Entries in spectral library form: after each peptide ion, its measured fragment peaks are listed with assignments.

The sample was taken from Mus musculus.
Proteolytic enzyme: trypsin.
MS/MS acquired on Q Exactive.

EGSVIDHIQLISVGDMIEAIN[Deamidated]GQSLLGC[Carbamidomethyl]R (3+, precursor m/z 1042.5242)
120.080 8
136.076 3
159.109 9
173.129 2 int IS-CO
175.119 5 y1
187.107 8 int SV
201.124 3 int IS
243.133 4 int IE
245.130 2 int MI
248.753 2
249.125 2
272.122 4 int VGD
279.133 20
304.097 3 int GDM
311.173 3
327.166 2
359.155 16 int SVGD
392.170 20 y3
472.183 4
490.191 3
505.256 13 y4
546.790 5 b10++
705.372 16 y6
782.398 10 b15++
833.423 12 y7
851.429 10 b8
890.450 42 y8
979.487 16 b9
987.462 10 y9-H2O
1005.476 100 y9
1092.569 31 b10
1118.559 36 y10
1189.595 26 y11
1205.653 38 b11
1318.644 32 y12
Confidence in the match: high